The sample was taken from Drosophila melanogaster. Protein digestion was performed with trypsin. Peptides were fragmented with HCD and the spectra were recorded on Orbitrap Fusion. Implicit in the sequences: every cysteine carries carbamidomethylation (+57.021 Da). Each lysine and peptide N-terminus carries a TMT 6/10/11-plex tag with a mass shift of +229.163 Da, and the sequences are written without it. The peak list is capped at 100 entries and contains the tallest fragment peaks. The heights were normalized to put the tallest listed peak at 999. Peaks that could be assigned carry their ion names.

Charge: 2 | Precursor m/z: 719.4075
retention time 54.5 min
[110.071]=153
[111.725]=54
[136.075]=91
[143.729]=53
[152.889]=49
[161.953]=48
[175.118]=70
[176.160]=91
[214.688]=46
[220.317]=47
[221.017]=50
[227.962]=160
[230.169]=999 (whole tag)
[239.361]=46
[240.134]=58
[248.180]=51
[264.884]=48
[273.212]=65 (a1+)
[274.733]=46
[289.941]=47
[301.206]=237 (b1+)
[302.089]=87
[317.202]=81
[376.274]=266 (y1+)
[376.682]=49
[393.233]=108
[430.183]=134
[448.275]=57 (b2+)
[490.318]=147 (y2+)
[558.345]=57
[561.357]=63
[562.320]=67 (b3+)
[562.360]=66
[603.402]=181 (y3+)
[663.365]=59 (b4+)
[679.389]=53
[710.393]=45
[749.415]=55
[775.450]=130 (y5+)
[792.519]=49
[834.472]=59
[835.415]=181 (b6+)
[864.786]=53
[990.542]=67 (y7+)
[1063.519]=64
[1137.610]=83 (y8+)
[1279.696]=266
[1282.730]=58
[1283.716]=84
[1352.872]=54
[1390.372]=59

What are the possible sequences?
AFNTGDINK (near certain)

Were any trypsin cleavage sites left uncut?
Missed cleavages: none.

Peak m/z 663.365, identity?
mz=663.365; ion=b4+; description=the first 4 residues (AFNT), charge 1+

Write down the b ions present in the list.
b1, b2, b3, b4 and b6.